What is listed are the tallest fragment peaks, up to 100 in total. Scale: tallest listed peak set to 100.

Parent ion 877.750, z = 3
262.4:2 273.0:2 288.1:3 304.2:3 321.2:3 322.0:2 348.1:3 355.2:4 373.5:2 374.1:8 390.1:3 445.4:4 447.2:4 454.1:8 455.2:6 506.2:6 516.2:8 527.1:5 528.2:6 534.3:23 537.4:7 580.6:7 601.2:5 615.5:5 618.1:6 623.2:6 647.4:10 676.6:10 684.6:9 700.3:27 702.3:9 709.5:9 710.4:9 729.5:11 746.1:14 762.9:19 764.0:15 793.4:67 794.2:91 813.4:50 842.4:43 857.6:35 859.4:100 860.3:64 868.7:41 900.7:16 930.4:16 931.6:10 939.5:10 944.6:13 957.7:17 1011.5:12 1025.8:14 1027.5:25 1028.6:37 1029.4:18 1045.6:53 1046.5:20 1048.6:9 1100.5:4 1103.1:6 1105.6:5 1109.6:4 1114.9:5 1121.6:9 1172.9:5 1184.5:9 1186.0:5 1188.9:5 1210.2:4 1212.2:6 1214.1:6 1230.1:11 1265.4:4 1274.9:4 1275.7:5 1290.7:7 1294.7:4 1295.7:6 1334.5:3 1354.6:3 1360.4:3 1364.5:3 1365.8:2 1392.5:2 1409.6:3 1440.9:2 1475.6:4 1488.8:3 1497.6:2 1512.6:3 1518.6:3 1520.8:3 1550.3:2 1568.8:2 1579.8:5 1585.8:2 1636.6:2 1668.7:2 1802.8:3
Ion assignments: b5 = 516.2; y5 = 534.3; y6 = 647.4; y7-NH3 = 729.5; y14^2 = 793.4; b8-NH3 = 813.4; y15^2 = 857.6; y17^2 = 957.7; b10-H2O = 1027.5; b10-NH3 = 1028.6; b10-NH3 13C = 1029.4; b10 = 1045.6; b10 13C = 1046.5; y23^2 = 1265.4; y13 = 1488.8; y14 = 1585.8
Top hit: TSNVNSNLSQPQQQENDVIGNDTK at M+1
Conf.: high, 98%
Modifications: none | Formula: C105H172N34O45 | Explained intensity: 32% | Cleavages seen: 8 of 23 | Protein match: Chromatin structure-remodeling complex subunit RSC4 (RSC4, Q02206) | Residues: 537-560 | Organism: Saccharomyces cerevisiae | Observed mass: 2630.228 Da (M+1 peak) | Order taken from the database: S2-N5, S6-N7, L8-S9, Q12-V18, G20-K24

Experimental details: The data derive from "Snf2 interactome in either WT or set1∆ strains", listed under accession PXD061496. The sample comes from Saccharomyces cerevisiae. The study asks whether the histone H3K4 methyltransferase complex SET1C/COMPASS interacts with and methylates the SWI/SNF remodeler subunit Snf2 in vivo. GFP-tagged Snf2 was affinity-purified with GFP nanobodies from wild-type and set1 deletion yeast strains (three biological replicates each, plus untagged controls), and co-purifying proteins and modifications were identified by LC-MS/MS. The sample: material: Snf2-GFP affinity purification; extract: GFP nanobody pull-down, in-gel trypsin digest. Protease: trypsin. Data were collected on Orbitrap Fusion. Expect fragment mass errors of up to 0.5 m/z.